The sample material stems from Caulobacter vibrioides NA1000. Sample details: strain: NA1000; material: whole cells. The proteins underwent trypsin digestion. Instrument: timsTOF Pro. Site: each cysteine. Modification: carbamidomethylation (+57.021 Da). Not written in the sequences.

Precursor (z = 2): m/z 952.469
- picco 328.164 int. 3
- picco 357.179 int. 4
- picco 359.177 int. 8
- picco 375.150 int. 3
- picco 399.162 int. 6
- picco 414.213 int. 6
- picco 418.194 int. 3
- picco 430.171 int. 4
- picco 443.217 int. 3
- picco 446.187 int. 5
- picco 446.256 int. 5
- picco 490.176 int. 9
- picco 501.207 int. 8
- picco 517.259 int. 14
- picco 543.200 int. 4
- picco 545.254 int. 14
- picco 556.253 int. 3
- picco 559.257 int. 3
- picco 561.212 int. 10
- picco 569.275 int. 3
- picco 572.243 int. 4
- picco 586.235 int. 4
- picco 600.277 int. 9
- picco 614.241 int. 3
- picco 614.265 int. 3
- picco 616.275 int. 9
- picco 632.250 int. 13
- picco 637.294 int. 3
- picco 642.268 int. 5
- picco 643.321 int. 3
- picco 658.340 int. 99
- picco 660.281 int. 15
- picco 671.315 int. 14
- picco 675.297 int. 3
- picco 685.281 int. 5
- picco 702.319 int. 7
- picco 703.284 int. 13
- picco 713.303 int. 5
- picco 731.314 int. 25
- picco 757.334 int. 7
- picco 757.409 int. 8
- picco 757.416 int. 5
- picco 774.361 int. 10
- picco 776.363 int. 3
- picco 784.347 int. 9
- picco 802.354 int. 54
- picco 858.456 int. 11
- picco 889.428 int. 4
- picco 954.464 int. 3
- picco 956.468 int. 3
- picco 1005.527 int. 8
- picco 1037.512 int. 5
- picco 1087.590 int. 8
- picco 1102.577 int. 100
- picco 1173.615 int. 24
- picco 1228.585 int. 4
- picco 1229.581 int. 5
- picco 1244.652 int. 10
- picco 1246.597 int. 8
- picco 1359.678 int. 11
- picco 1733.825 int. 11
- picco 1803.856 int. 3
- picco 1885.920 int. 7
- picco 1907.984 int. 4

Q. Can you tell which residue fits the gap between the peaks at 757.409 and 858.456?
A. They sit 101.047 apart, and that matches threonine (T) (residue mass 101.048).

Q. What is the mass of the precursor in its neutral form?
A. 1902.923 Da; that is (m/z − 1.00728) times 2.

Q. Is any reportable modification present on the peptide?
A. Modifications to report: none.

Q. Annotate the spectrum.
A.
mz,ion
359.18,b4
375.15,MGW internal
430.17,GWDA internal
446.19,AMGW internal
446.26,y4
490.18,MGWD internal
517.26,a5
545.25,b5
642.27,b6-18
658.34,y6
660.28,b6
713.30,b7-18
731.31,b7
757.41,y7
774.36,a8
784.35,b8-18
802.35,b8
858.46,y8
1005.53,y9
1102.58,y10
1173.62,y11
1228.59,b12-18
1229.58,b12-18 M+1
1244.65,y12
1246.60,b12
1359.68,y13
1733.83,y16

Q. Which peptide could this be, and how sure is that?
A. VAMGWDAAPFTVPDDIAK
Estimated probability: 0.99
Alternative assignments: none in contention

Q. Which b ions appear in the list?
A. b4, b5, b6, b7, b8 and b12.

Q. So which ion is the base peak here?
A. Ion y10 is the peak at m/z 1102.577: the last 10 residues (PFTVPDDIAK), charge 1+.

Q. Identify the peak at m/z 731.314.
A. m/z 731.314 is labelled b7, which refers to the first 7 residues (VAMGWDA), charge 1+.